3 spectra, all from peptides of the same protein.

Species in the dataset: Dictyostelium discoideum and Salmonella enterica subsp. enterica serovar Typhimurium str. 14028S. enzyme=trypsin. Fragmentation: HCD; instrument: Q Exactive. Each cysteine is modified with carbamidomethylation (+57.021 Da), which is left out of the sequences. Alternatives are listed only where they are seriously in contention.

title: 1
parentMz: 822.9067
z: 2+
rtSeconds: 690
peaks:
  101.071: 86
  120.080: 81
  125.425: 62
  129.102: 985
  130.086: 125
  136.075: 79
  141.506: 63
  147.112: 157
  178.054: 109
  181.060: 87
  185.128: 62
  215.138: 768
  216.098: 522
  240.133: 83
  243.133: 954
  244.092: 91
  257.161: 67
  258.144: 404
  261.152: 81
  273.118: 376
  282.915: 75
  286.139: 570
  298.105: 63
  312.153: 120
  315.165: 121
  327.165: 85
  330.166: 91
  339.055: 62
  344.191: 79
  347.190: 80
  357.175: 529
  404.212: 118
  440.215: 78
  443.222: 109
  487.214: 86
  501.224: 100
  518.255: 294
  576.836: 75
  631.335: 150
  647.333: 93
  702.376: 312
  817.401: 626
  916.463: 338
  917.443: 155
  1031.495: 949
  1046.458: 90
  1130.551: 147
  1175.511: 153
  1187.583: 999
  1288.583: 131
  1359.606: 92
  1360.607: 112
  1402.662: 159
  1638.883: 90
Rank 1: LESQGVDVDALNEQK
Assignment confidence: very strong, 99%
Other possibilities: nothing close
Peak assignments: y11 at 1187.58, y1-H2O at 129.10, b2 at 243.13, y9 at 1031.50, a2 at 215.14, y7 at 817.40, internal VDA at 286.14, internal LNE at 357.18, internal SQ at 216.10, y2-NH3 at 258.14, internal SQG at 273.12, y8 at 916.46, y6 at 702.38, y4 at 518.26, y13 at 1402.66, y1 at 147.11, y5 at 631.34, y10 at 1130.55, y1-NH3 at 130.09, b3-H2O at 312.15, y3 at 404.21, y4-NH3 at 501.22, internal NE at 244.09, b3 at 330.17, immonium Q at 101.07, b4-H2O at 440.22, y2-H2O at 257.16, internal AL at 185.13

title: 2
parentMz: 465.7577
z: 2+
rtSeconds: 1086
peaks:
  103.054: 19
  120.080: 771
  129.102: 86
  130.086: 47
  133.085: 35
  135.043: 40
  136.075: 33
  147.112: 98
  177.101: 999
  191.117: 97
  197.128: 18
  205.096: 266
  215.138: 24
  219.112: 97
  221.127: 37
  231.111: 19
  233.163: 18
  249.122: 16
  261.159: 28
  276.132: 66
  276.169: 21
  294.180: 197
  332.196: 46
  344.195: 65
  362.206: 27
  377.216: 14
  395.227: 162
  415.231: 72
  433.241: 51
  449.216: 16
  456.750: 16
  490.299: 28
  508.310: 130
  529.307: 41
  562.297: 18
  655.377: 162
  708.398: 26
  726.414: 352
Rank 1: GFAFLTFK
Assignment confidence: very strong, 99%
Other possibilities: nothing close
Peak assignments: a2 at 177.10, immonium F at 120.08, y6 at 726.41, b2 at 205.10, y2 at 294.18, y3 at 395.23, y5 at 655.38, y4 at 508.31, y1 at 147.11, internal FA at 219.11, internal FA-CO at 191.12, y1-H2O at 129.10, b3 at 276.13, internal FLT-H2O at 344.20, internal AFLT at 433.24, y1-NH3 at 130.09, internal AFL at 332.20, internal TF-CO at 221.13, y4-H2O at 490.30, internal FL at 261.16, internal FLT at 362.21, y6-H2O at 708.40, internal LT at 215.14, y2-H2O at 276.17, internal TF-H2O at 231.11, internal LT-H2O at 197.13, internal FL-CO at 233.16, internal TF at 249.12, precursor-H2O(2+) at 456.75, y3-H2O at 377.22

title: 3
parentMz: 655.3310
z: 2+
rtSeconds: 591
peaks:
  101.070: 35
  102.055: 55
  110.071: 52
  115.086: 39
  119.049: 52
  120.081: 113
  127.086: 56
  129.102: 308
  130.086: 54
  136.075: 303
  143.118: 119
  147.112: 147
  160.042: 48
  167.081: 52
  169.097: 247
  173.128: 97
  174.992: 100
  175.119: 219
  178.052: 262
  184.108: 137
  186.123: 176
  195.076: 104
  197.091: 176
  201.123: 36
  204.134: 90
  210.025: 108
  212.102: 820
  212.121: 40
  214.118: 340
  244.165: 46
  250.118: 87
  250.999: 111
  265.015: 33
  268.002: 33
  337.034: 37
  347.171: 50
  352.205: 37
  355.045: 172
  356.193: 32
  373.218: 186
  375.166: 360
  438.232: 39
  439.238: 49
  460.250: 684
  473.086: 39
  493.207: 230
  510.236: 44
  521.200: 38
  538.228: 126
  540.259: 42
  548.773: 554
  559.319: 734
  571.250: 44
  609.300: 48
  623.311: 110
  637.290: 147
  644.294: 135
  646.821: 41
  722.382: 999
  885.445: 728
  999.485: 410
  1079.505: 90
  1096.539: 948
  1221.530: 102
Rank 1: VNPNYYVSPTR
Assignment confidence: very strong, 99%
Other possibilities: nothing close
Peak assignments: y6 at 722.38, y9 at 1096.54, internal NP at 212.10, y5 at 559.32, y7 at 885.45, y4 at 460.25, y9(2+) at 548.77, y8 at 999.49, internal PNY at 375.17, b2 at 214.12, immonium Y at 136.08, y1 at 175.12, y3 at 373.22, b2-NH3 at 197.09, a2 at 186.12, internal NP-CO at 184.11, internal PNYY at 538.23, y9-NH3 at 1079.51, b5-NH3 at 571.25, y9-NH3(2+) at 540.26, precursor-NH3(2+) at 646.82, y3-NH3 at 356.19

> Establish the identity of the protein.
RRM domain-containing protein (DDB_G0270156, Q55C97, Dictyostelium discoideum).

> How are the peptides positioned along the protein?
GFAFLTFK (253-260), VNPNYYVSPTR (577-587), LESQGVDVDALNEQK (756-770).

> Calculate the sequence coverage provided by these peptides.
Coverage 4% (34/900 residues).